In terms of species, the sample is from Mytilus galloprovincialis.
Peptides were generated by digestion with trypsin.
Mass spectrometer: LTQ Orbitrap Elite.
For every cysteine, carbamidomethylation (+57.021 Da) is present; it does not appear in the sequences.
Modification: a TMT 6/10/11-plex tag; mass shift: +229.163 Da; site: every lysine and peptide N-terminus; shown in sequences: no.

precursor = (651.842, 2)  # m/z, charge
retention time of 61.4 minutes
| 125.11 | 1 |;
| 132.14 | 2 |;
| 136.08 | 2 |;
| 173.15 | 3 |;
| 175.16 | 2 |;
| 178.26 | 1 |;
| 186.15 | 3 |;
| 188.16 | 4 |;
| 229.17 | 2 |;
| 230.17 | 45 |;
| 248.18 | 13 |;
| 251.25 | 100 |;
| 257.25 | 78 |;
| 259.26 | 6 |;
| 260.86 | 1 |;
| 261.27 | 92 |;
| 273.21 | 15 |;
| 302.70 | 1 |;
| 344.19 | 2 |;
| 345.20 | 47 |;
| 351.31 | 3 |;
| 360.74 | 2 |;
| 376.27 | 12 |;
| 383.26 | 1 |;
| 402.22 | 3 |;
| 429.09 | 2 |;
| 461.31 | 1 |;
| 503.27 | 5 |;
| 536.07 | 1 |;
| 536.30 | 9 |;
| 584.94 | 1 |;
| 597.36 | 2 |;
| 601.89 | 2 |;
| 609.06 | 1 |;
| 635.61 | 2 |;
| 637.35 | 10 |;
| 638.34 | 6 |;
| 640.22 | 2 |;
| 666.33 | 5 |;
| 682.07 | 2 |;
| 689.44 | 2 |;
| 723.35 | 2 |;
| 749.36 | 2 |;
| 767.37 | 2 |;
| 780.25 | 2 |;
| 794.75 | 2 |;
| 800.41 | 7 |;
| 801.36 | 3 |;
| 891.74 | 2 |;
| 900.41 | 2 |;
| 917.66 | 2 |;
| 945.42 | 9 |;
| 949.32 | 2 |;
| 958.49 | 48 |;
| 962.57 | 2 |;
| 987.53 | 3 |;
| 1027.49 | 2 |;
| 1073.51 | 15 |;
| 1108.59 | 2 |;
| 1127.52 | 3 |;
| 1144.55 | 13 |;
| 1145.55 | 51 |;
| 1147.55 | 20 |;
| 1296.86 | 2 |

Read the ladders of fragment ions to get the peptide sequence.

With m/z 651.842 and charge 2+, the precursor has a neutral mass of 1301.669 Da.

Reading the y ions from the C-terminus, with water plus a proton (19.018) as the start:
y1 376.27: +357.25 = K(+229.16)
y2 536.30: +160.03 = C(+57.02)
y3 637.35: +101.05 = T
y4 800.41: +163.06 = Y
y6 958.49: +158.08 = possibly A + S, or G + T
The last y ion falls 344.19 short of MH+, which corresponds to a gap consistent with D, after taking off the terminal +229.16

b fragments, read from the N-terminus, starting with one proton (1.007):
b1 345.20: +344.19 = a gap consistent with D, after taking off the terminal +229.16
b2 402.22: +57.02 = G
b3 503.27: +101.05 = T
b4 666.33: +163.06 = Y
b5 767.37: +101.04 = T
The whole peptide (MH+ - H2O) lies 517.30 above the last b ion, matching possibly C(+57.02) + K(+229.16)

So far the sequence reads (344.19 Da)GTYTCK, with masses in place of the unread parts.

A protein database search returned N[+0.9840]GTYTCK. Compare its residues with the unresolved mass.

344.19: [+229.1629]-N[+0.9840], 344.190 by calculation
The whole peptide comes to 1301.669 Da, against 1301.669 measured.

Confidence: 0.99
Explained peaks: 136.08 (immonium Y), 230.17 (tag ion), 345.20 (b1), 376.27 (y1), 402.22 (b2), 503.27 (b3), 536.30 (y2), 637.35 (y3), 638.34 (a4), 666.33 (b4), 749.36 (b5-H2O), 767.37 (b5), 800.41 (y4), 958.49 (y6)